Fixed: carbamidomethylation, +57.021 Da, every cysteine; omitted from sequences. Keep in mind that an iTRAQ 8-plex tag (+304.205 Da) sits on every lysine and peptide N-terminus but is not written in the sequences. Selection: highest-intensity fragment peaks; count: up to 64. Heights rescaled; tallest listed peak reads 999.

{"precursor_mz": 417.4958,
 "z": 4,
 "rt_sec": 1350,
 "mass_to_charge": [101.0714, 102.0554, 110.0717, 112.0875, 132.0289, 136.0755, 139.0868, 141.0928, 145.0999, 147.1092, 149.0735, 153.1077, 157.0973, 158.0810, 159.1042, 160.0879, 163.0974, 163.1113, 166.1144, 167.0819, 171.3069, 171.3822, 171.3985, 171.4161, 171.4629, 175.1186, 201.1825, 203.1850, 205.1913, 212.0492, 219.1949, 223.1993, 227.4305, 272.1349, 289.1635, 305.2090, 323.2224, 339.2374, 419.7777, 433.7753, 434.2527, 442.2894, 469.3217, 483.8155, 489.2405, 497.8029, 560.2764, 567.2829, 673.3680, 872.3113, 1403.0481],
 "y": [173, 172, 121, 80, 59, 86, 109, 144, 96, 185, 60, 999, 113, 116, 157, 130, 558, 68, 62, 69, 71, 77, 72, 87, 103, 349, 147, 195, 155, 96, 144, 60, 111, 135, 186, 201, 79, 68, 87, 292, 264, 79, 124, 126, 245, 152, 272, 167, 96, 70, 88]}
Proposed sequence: EKQLAAENR
Confidence in the match: very high, 99%
Close rivals: none
Mods: only the fixed ones
Cleavages seen: 7 of 8
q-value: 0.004
Neutral mass: 1665.954 Da
Stretches of unproven order: A6-E7
Ions assigned:
y1 175.1186
y2 289.1635
y4 489.2405
y5 560.2764
y6 673.3680
b1 434.2527
b2 2+ 433.7753
b3 2+ 497.8029
y2-NH3 272.1349
immonium Q 101.0714
immonium E 102.0554
immonium R-NH3 112.0875
tag ion 305.2090

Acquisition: Source organism: Capra hircus. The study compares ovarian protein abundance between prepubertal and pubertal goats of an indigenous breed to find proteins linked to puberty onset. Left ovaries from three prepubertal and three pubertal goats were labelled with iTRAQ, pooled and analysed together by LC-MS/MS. Sample details: strain: Anhui white goat; material: ovary; itraq mix: prepubertal and pubertal ovaries. Proteins were digested with trypsin. Mass spectrometer: Q Exactive HF.